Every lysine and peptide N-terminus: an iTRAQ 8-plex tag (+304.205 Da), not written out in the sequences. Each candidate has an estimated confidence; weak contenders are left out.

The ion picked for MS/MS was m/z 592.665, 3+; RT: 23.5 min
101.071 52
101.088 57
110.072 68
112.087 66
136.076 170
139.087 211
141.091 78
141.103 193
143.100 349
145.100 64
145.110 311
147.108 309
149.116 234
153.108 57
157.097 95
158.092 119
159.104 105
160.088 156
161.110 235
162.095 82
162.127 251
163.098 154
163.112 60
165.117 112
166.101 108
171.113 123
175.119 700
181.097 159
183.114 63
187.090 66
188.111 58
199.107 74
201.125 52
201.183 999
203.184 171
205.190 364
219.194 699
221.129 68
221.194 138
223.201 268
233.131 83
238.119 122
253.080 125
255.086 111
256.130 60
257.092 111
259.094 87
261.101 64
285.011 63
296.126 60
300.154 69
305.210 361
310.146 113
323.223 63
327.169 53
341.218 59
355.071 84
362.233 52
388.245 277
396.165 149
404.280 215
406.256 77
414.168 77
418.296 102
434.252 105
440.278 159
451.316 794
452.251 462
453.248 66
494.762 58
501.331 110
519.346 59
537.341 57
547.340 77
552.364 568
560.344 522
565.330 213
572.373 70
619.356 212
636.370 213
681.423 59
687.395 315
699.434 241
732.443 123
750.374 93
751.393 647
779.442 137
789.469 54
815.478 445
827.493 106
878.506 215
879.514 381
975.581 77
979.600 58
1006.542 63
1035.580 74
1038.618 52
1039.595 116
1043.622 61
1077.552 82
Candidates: {"M[+15.9949]LADPTGAFTK": "99%"}
Calculated mass: 1774.9749 Da | Share of listed intensity explained: 26% | Cleavages seen: 8 of 10 | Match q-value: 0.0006 | Source protein: Peroxiredoxin-5 (A0A3Q1F747) | Protein's organism: Acanthochromis polyacanthus | Measured neutral mass: 1774.973 Da | Order not shown by the fragments: P5-T6, G7-A8
Peak annotations: y1 451.316; b4 751.393; y2 552.364; b1 452.251; intact tag 305.210; b4-CH4SO 687.395; y3 699.434; b2 565.330; b3 636.370; int(PTG-H2O) 238.119; b2-CH4SO 501.331; y5 827.493; b8 1077.552; b3-CH4SO 572.373; int(LAD) 300.154; int(PTG) 256.130; y3-H2O 681.423; y3-H2O 2+ 341.218; a2 537.341

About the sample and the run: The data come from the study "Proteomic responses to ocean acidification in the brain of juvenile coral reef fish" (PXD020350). Species: Acanthochromis polyacanthus. Digestion of the proteins employed trypsin. Measured on Q Exactive HF.